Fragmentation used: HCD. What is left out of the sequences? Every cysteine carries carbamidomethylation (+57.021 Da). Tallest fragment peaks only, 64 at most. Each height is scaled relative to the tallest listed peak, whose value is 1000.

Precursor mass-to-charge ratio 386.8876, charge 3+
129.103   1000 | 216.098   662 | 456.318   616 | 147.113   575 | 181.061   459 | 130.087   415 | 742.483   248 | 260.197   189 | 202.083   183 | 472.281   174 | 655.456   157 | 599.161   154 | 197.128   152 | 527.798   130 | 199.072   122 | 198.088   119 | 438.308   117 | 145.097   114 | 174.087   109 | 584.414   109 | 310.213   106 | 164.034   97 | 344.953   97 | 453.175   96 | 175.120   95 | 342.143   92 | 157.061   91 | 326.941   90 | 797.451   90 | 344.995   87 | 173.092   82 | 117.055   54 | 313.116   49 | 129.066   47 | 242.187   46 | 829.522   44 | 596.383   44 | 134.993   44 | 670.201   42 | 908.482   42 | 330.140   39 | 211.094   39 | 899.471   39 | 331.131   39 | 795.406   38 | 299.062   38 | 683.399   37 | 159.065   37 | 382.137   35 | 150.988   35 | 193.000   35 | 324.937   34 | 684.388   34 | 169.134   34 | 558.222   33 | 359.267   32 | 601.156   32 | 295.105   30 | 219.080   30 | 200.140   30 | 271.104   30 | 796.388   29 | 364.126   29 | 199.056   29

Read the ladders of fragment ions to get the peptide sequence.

Charge 3+ and m/z 386.8876 put the neutral mass of the precursor at 1157.641 Da.

Take water plus a proton (19.018) as the start and read the y series from the C-terminus:
y1 147.113: +128.095 = K
y2 260.197: +113.084 = L/I
y3 359.267: +99.070 = V
y4 456.318: +97.051 = P
y5 584.414: +128.096 = K
y6 655.456: +71.042 = A
y7 742.483: +87.027 = S
y8 829.522: +87.039 = S
Delta (MH+ - last y): 329.13 = a gap, not read here

b-ion ladder, read starting at the N-terminus, from a single proton (1.007):
b2 216.098: +215.091 = a gap, perhaps N + T, or Q + S
b3 330.140: +114.042 = N
b ion 899.471: +569.331 = a gap, not read here
The gap from the last b ion to the whole peptide (MH+, less water) is 241.17, which corresponds to a gap, perhaps K + L/I

These singly charged ions give only part of the sequence: (215.091 Da)NSSAKPVLK. Any L could be I.

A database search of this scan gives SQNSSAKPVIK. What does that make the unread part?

The gap of 215.091 is SQ, calculated 215.091.
Peptide mass: 1157.640 Da (calculated).

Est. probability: 99%
Peak labels: y1-H2O = 129.10, y1-NH3 = 130.09, y1 = 147.11, PV-CO internal = 169.13, NS-CO internal = 174.09, PV internal = 197.13, b2-H2O = 198.09, b2-NH3 = 199.07, AK internal = 200.14, NS internal = 202.08, b2 = 216.10, y2-H2O = 242.19, y2 = 260.20, PVI internal = 310.21, b3-NH3 = 313.12, b3 = 330.14, y3 = 359.27, y4-H2O = 438.31, y4 = 456.32, y9²⁺ = 472.28, y10-NH3²⁺ = 527.80, b6-NH3 = 558.22, y5 = 584.41, y6 = 655.46, y7 = 742.48, y8 = 829.52, b9 = 899.47